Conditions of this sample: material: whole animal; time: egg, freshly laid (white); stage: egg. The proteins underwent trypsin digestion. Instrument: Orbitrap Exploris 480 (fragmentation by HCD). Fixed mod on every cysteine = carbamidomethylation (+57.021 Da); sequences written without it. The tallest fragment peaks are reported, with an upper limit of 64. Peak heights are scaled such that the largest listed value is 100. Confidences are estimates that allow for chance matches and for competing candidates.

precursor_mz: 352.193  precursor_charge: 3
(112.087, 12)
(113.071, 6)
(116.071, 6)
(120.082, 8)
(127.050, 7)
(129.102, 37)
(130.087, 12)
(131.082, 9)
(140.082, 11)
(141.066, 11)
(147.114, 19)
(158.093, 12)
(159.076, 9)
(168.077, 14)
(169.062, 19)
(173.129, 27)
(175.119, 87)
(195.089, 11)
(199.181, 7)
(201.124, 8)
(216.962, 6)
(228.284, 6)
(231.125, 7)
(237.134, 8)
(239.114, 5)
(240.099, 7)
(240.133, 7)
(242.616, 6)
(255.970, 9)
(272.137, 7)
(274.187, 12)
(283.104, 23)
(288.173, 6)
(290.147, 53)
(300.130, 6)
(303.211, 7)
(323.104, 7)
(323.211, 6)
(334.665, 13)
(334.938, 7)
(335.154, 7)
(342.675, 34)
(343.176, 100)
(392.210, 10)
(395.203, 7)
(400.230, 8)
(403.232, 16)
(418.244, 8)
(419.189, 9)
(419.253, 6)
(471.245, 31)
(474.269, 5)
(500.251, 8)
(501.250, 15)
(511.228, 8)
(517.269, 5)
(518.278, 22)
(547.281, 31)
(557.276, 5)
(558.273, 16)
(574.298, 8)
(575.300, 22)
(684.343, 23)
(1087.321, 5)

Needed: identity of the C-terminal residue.
The residue is arginine (R).

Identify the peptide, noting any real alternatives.
ISAVHKEDR (99%)

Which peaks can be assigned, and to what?
  175.119 y1
  290.147 y2
  419.189 y3
  547.281 y4
  684.343 y5
  342.675 y5(2+)
  392.210 y6(2+)
  471.245 y8(2+)
  201.124 b2
  158.093 y1-NH3
  272.137 y2-H2O
  173.129 a2
  395.203 int(HKE)
  112.087 Imm-R-NH3

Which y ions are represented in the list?
y1, y2, y3, y4, y5, y6 and y8.

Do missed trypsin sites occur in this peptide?
Cleavage did not occur after K6; the total is 1.

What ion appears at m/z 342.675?
At m/z 342.675: y5(2+), corresponding to the last 5 residues (HKEDR), charge 2+.

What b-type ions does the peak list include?
b2.